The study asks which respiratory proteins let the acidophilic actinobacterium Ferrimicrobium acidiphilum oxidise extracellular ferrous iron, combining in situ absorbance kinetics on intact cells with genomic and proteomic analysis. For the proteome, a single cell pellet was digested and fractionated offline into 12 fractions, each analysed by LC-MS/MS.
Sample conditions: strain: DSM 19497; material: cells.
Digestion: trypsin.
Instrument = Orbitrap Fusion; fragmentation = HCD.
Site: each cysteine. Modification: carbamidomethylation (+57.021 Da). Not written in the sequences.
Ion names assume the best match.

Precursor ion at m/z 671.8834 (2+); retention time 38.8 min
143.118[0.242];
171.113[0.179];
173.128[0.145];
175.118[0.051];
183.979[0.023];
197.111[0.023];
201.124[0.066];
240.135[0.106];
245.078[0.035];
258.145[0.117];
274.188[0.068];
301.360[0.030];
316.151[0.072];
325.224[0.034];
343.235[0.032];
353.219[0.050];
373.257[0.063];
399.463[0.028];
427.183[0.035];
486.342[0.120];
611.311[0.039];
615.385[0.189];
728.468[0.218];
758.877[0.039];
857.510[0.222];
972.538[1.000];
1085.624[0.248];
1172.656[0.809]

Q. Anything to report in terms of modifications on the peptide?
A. The answer is no.

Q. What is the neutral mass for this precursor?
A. That works out to 1341.752 Da: (m/z − 1.00728) × 2.

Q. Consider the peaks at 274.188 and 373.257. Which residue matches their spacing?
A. For a gap of 99.069, the match is valine (V), with residue mass 99.068.

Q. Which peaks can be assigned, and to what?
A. 175.118 -> y1, 274.188 -> y2, 373.257 -> y3, 486.342 -> y4, 615.385 -> y5, 728.468 -> y6, 857.510 -> y7, 972.538 -> y8, 1085.624 -> y9, 1172.656 -> y10, 171.113 -> b2, 258.145 -> b3, 240.135 -> b3-H2O, 353.219 -> b4-H2O, 143.118 -> a2, 173.128 -> internal SI-CO, 201.124 -> internal SI, 245.078 -> internal DE, 316.151 -> internal SID

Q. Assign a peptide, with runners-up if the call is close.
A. AVSIDELELVVR (prob. 99%)

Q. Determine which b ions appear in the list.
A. b2 and b3.

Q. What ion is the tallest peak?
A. At m/z 972.538 the ion is y8, which denotes the last 8 residues (DELELVVR), charge 1+.

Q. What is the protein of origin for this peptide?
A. 8-oxoguanine deaminase (FEAC_12620, A0A0D8FUH7), residues 205 to 216.